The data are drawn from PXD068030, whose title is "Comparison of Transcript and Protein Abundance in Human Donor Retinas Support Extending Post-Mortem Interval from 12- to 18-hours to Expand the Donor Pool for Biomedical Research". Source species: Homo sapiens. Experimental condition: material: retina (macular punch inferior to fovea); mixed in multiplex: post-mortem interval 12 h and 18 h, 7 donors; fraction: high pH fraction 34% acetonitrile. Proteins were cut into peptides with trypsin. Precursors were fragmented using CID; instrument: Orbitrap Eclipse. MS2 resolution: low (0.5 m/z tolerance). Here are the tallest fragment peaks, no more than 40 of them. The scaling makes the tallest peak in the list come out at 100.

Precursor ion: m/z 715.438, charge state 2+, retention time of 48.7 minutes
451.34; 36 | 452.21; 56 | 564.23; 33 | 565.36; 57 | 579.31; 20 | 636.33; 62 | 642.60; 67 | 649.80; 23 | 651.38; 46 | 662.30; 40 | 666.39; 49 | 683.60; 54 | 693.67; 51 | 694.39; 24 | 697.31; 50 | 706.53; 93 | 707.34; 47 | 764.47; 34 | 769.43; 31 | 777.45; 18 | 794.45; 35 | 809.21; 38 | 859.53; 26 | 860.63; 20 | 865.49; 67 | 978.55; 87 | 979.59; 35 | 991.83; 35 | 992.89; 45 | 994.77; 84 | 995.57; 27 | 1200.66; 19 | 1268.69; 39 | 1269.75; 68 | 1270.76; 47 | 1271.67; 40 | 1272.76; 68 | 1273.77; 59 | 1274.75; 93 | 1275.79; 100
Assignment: (tmtpro)-FLAQSQK(tmtpro)
Confidence in the match: 0.99
Modified residues: a TMTpro tag on the N-terminus and a TMTpro tag on K7; From protein: Protein virilizer homolog (VIRMA, Q69YN4); Taxon: Homo sapiens
Peaks accounted for:
| m/z | ion |
|---|---|
| 451.34 | y1 |
| 579.31 | y2 |
| 666.39 | y3 |
| 794.45 | y4 |
| 865.49 | y5 |
| 978.55 | y6 |
| 452.21 | b1 |
| 565.36 | b2 |
| 636.33 | b3 |
| 764.47 | b4 |
| 777.45 | y4-NH3 |
| 706.53 | precursor-H2O++ |